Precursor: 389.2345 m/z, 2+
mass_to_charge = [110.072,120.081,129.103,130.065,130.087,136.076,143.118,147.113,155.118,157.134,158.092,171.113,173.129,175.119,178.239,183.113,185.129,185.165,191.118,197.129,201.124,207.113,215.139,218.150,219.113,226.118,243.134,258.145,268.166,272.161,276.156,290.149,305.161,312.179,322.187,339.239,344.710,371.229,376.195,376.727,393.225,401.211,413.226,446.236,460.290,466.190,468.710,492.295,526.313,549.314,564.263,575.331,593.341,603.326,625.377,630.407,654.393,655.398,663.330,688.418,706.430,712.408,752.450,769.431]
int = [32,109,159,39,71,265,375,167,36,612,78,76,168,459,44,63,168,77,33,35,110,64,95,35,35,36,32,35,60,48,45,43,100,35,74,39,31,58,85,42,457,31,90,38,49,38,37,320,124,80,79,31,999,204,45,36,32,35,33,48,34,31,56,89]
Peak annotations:
m/z 120.081: imm(F)
m/z 143.118: internal VA-CO
m/z 157.134: a2
m/z 158.092: y1-NH3
m/z 171.113: internal VA
m/z 173.129: internal TV-CO
m/z 175.119: y1
m/z 183.113: internal TV-H2O
m/z 185.129: b2
m/z 191.118: internal AF-CO
m/z 197.129: internal LT-H2O
m/z 201.124: internal TV
m/z 215.139: internal LT
m/z 219.113: internal AF
m/z 268.166: b3-H2O
m/z 272.161: internal TVA
m/z 305.161: y2-NH3
m/z 322.187: y2
m/z 344.710: y6-H2O++
m/z 376.195: y3-NH3
m/z 393.225: y3
m/z 492.295: y4
m/z 575.331: y5-H2O
m/z 593.341: y5
m/z 688.418: y6-H2O
m/z 706.430: y6
First choice: ALTVAFR
Chance of being right: 99%
Intensity explained: 65%
Bond coverage: 6 of 6
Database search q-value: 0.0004
Measured neutral mass: 776.454 Da
Stretches of unproven order: none

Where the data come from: The biological material was derived from Moorella thermoacetica ATCC 39073. Proteomics of the Moorella thermoacetica-CdS photosynthetic biohybrid system, aiming to clarify electron transport, CO2 fixation and energy production. Experimental condition: strain: ATCC 39073. The peptides come from proteins digested with trypsin. MS/MS on Orbitrap Fusion Lumos, fragmentation by HCD.